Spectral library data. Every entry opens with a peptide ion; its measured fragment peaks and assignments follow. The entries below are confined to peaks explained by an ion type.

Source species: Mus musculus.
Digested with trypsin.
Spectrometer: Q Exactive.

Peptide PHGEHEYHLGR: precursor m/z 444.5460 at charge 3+
102.0550 190 imm E
110.0720 999 imm H
136.0750 290 imm Y
175.1190 220 y1
207.1250 70 a2
217.1060 40 b2-H2O
232.1390 180 y2
235.1180 350 b2
241.6450 250 y4 2+
323.1770 200 y5 2+
345.2270 300 y3
412.1950 689 y10 3+
438.5390 200 prec-H2O 3+
456.2300 160 y7 2+
482.2830 230 y4
549.2580 470 y9 2+
617.7900 460 y10 2+
645.3480 390 y5
774.3860 200 y6
Match confidence: 0.99

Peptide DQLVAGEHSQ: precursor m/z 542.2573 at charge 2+
101.0710 30 imm Q
102.0550 90 imm E
110.0720 90 imm H
129.0660 50 y1-H2O
159.0760 120 int. GE-CO
185.1650 40 int. LV-CO
187.0710 90 int. GE
213.1590 30 int. LV
216.0980 70 a2
226.0820 70 b2-H2O
227.0660 130 b2-NH3
234.1080 30 y2
244.0930 999 b2
324.1300 30 int. GEH
340.1500 50 b3-NH3
353.1560 40 y3-H2O
357.1760 310 b3
371.1670 170 y3
395.1670 80 int. AGEH
411.1610 30 int. GEHS
456.2450 30 b4
482.1990 80 y4-H2O
500.2100 30 y4
557.2300 130 y5
610.2560 50 y6-H2O
628.2680 410 y6
709.3260 30 y7-H2O
727.3360 300 y7
840.4200 200 y8
Match confidence: 0.99

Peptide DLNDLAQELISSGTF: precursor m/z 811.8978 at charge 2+
120.0810 949 imm F
131.0810 150 int. GT-CO
159.0760 370 int. GT
166.0860 999 y1
201.1230 999 a2
214.0820 100 int. SSG-H2O
227.1750 100 int. LI
229.1180 679 b2
232.0940 90 int. SSG
243.1330 110 int. EL
246.1090 110 int. SGT
249.1230 310 y2-H2O
258.1080 90 int. QE
267.1340 829 y2
306.1440 330 y3-H2O
324.1540 110 y3
329.1450 240 int. AQE
333.1410 470 int. SSGT
343.1610 450 b3
371.1930 230 int. QEL
393.1760 380 y4-H2O
428.2120 90 int. DLAQ
442.2280 260 int. LAQE
458.1880 979 b4
480.2080 529 y5-H2O
498.2190 390 y5
571.2710 350 b5
593.2900 90 y6-H2O
611.3020 110 y6
625.2860 140 b6-NH3
642.3080 230 b6
770.3710 80 b7
881.4060 120 b8-H2O
899.4140 509 b8
995.4720 120 b9-NH3
1012.4900 400 b9
Match confidence: 0.99

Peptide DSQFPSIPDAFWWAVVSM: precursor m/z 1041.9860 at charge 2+
150.0580 190 y1
159.0920 659 imm W
185.0560 100 b2-H2O
187.1080 210 int. VS
203.0660 90 b2
237.0900 480 y2
258.1230 150 int. WA
270.1810 130 int. AVV
284.1240 130 int. PDA
313.1140 569 b3-H2O
331.1240 999 b3
336.1580 150 y3
357.1900 110 int. WAV
373.1650 80 int. WW
413.2040 110 int. SIPD
431.1920 160 int. PDAF
444.2020 110 int. WWA
450.1980 160 a4
478.1930 749 b4
543.2720 100 int. WWAV
575.2440 80 b5
591.2720 120 int. AFWW
617.2710 330 int. PDAFW
644.2650 80 b6-H2O
747.3650 70 a7
757.3510 320 b7-H2O
775.3600 360 b7
803.3510 350 int. PDAFWW
1205.5500 90 b11
1391.6300 120 b12
Match confidence: 0.99

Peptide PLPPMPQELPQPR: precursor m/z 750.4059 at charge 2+
104.0510 20 imm M
175.1160 10 y1
183.1490 80 a2
195.1130 20 int. PP
211.1440 80 b2
229.1000 10 int. PM
255.1450 20 y2-NH3
272.1710 10 y2
326.1530 60 int. PPM
482.7650 70 y8 2+
497.2840 20 y4
548.2830 20 y9 2+
596.8110 30 y10 2+
610.3680 20 y5
645.3370 999 y11 2+
739.4120 20 y6
964.5210 160 y8
1095.5699 30 y9
1192.6100 100 y10
1289.6700 60 y11
Match confidence: 0.99